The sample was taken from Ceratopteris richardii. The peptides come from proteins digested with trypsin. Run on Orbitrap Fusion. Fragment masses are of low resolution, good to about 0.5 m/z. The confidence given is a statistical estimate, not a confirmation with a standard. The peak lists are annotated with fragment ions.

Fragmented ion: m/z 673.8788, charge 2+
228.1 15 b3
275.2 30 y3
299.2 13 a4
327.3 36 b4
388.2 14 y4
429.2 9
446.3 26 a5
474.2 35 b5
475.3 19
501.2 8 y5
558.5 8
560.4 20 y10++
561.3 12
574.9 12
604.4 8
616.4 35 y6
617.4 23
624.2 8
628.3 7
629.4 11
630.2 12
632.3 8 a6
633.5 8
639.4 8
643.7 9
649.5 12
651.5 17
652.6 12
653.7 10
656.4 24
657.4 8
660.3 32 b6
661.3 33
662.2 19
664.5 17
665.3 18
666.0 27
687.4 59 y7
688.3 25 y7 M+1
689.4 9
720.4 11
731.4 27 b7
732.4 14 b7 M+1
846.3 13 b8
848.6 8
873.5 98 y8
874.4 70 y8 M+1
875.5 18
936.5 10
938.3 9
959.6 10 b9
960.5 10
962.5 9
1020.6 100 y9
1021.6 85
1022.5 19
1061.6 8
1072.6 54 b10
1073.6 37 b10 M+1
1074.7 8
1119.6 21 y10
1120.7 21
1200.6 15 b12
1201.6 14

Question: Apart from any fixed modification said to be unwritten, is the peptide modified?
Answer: No reportable modification.

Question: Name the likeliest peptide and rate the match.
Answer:
1) GGIVFWADLIGAK (high)

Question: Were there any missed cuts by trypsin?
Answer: No.

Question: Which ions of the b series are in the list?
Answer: b3, b4, b5, b6, b7, b8, b9, b10 and b12.

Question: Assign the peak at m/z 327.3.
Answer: The peak at m/z 327.3 is the ion b4, which here means the first 4 residues (GGIV), charge 1+.

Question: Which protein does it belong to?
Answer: 3-hydroxyacyl-CoA dehydrogenase (KP509_02G107100, A0A8T2VD16), residues 666 to 678; number of other genes with the same peptide: 1.